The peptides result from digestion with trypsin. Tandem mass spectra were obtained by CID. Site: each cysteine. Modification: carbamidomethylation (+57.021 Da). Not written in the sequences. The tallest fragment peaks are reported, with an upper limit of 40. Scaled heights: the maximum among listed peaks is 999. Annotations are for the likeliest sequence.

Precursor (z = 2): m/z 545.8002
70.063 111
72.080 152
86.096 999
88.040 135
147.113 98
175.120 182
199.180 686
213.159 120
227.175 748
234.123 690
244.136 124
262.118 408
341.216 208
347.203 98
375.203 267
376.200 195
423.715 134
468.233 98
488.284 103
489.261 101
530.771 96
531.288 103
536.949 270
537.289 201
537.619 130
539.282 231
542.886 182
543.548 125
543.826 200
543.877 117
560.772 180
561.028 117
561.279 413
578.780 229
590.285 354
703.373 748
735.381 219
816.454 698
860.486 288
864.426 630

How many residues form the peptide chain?
9 amino acid residues.

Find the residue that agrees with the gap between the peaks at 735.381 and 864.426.
Observed 129.045, residue mass 129.043, matched to glutamate (E).

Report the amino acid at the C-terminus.
That is arginine (R).

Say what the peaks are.
175.120 (y(1) +R); 735.381 (y(6)); 864.426 (y(7) +E); 489.261 (y(8)++ +L); 227.175 (b(2) +LL); 423.715 (y(7)-H2O++); 199.180 (a(2)); 537.289 (precursor-NH3++); 86.096 (imm. L/I)

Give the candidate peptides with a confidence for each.
LLESTMQIR
Chance of being right: 98%

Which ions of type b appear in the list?
b2.

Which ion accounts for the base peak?
m/z 86.096 corresponds to imm. L/I, i.e. the immonium ion of leucine or isoleucine.